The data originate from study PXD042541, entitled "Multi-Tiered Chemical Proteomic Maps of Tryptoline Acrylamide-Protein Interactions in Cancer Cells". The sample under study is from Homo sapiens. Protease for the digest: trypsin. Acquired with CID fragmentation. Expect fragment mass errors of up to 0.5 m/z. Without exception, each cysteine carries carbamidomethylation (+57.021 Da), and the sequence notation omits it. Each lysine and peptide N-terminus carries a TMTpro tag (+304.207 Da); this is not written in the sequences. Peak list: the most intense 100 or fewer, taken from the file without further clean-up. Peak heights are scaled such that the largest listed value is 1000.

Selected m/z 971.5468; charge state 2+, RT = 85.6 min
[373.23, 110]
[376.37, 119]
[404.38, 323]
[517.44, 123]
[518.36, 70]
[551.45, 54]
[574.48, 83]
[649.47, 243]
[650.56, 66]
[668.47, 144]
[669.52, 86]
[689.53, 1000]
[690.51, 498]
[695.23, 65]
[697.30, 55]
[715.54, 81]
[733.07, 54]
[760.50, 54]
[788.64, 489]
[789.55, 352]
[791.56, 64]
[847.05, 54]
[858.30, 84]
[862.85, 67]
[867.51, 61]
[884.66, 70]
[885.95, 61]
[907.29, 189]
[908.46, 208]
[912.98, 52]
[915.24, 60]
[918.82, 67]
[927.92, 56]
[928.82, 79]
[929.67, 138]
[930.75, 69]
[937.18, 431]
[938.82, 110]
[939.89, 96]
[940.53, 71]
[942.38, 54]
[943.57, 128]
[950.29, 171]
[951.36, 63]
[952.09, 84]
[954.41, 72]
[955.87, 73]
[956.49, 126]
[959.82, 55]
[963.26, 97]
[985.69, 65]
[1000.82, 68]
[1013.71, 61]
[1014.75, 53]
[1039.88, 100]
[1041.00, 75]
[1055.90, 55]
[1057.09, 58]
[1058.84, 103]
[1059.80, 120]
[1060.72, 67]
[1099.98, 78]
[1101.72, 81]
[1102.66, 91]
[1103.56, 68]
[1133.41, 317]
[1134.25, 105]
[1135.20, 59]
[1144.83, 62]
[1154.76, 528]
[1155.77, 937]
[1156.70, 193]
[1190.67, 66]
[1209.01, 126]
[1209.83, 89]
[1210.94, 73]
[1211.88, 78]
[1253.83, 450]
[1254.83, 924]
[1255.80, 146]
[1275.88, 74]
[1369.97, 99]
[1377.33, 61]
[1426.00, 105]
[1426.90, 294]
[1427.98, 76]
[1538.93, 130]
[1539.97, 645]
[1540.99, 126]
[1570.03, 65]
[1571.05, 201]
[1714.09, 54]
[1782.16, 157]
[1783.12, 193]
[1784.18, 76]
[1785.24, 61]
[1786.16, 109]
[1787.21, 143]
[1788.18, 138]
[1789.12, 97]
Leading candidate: VLGDVPGACTPVVPTR 99%
PTMs: only the fixed ones
Mass error: +5.8 ppm
Bond coverage: 8 of 15
Taxon: Homo sapiens
Measured neutral mass: 1941.079 Da
Order taken from the database: P6-A8, C9-T10, P11-V13, P14-R16
Peak annotations: 689.53 = b4+, 1155.77 = b9-H2O+, 1154.76 = y11+, 690.51 = b4+ isotope, 788.64 = b5+, 1253.83 = y12+, 404.38 = b1+, 1156.70 = b9-H2O+ isotope, 668.47 = y6+, 929.67 = y8+, 1538.93 = y15+, 517.44 = b2+, 376.37 = a1+, 373.23 = y3+, 574.48 = b3+, 930.75 = y8+ isotope, 985.69 = a8+, 1570.03 = b13+, 1013.71 = b8+, 867.51 = b6-H2O+, 760.50 = a5+